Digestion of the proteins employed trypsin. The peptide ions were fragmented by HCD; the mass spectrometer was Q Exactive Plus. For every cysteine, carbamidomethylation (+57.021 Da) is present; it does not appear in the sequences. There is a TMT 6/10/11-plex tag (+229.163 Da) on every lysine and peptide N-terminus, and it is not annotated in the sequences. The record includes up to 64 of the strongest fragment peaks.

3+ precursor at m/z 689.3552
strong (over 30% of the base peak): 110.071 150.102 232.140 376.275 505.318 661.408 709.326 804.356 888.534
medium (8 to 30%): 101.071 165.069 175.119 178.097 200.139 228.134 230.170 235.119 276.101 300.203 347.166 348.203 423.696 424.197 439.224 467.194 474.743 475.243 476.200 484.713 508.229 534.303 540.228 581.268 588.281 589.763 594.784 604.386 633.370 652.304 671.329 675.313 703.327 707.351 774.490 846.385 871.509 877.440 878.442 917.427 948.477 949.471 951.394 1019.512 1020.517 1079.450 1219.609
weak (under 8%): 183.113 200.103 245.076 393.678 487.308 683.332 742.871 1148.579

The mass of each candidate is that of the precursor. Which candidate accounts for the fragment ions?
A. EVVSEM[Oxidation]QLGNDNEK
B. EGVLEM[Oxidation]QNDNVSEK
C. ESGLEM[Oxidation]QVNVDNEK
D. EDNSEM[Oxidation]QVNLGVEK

Chosen: D (EDNSEM[Oxidation]QVNLGVEK). Per candidate, the matched b and y ions number 2 for A, 2 for B, 2 for C and 11 for D.

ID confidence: 99%
Assigned peaks:
101.071 imm Q
230.170 whole tag
376.275 y1
487.308 y2-18
505.318 y2
588.281 b3
604.386 y3
661.408 y4
675.313 b4
774.490 y5
804.356 b5
871.509 y6-17
888.534 y6
951.394 b6
1079.450 b7